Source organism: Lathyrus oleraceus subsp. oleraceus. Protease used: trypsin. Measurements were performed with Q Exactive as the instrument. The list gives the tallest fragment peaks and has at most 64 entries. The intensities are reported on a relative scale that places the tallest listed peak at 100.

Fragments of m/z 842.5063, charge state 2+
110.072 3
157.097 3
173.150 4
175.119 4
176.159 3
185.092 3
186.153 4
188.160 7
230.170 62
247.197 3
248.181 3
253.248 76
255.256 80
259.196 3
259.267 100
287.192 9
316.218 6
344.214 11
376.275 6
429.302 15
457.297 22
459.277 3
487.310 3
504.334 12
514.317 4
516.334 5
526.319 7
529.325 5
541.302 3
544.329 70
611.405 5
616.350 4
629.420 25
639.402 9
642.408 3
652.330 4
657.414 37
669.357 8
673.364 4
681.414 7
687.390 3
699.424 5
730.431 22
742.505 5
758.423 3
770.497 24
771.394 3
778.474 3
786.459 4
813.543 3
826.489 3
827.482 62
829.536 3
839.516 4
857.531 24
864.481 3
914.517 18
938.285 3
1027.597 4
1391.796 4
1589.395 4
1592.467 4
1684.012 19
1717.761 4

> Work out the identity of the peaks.
504.33 = y2 | 730.43 = y4 | 827.48 = y5 | 914.52 = y6 | 1027.60 = y7 | 287.19 = b1 | 344.21 = b2 | 457.30 = b3 | 544.33 = b4 | 657.41 = b5 | 770.50 = b6 | 857.53 = b7 | 487.31 = y2-NH3 | 616.35 = y3-NH3 | 526.32 = b4-H2O | 639.40 = b5-H2O | 839.52 = b7-H2O | 259.20 = a1 | 316.22 = a2 | 429.30 = a3 | 516.33 = a4 | 629.42 = a5 | 742.51 = a6 | 829.54 = a7 | 1684.01 = prec | 157.10 = internal-SP-CO | 185.09 = internal-SP | 681.41 = internal-PPEK[TMT6plex] | 230.17 = tag ion

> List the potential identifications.
[TMT6plex]-GGLSIISPPEK[TMT6plex]Q, high, 99%